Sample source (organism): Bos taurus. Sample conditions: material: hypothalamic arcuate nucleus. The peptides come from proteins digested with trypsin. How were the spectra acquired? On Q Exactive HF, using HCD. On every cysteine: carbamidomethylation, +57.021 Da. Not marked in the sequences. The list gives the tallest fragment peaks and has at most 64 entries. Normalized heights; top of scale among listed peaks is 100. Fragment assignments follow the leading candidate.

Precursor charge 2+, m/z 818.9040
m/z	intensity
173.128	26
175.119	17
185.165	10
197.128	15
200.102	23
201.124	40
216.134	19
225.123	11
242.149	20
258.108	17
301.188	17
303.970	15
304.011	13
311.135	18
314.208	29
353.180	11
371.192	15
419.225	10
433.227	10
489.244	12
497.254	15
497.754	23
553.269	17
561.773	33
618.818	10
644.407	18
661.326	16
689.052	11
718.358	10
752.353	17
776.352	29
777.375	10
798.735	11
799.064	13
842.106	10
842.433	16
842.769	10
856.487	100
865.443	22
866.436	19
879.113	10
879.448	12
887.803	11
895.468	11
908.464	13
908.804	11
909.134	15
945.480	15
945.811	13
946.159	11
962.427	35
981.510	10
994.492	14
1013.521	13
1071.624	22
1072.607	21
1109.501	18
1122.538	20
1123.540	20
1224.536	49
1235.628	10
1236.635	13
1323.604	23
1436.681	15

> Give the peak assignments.
y1 (175.119); y4 (489.244); y6 (661.326); y7 (776.352); y8 (962.427); y9 (1109.501); y10 (1224.536); y11 (1323.604); y12 (1436.681); b2 (201.124); b3 (314.208); a2 (173.128)

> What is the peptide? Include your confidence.
- TVLVDFWDTAGQER (confidence 99%)
Likely interfering peptide: KLHDEEIQELQAQIQEQHVQIDM[Oxidation]DVSKPDLTAALR [z=5] - y6 (644.407); b6 (752.353); y8 (856.487); b7 (865.443); b9 (1122.538); b10 (1235.628)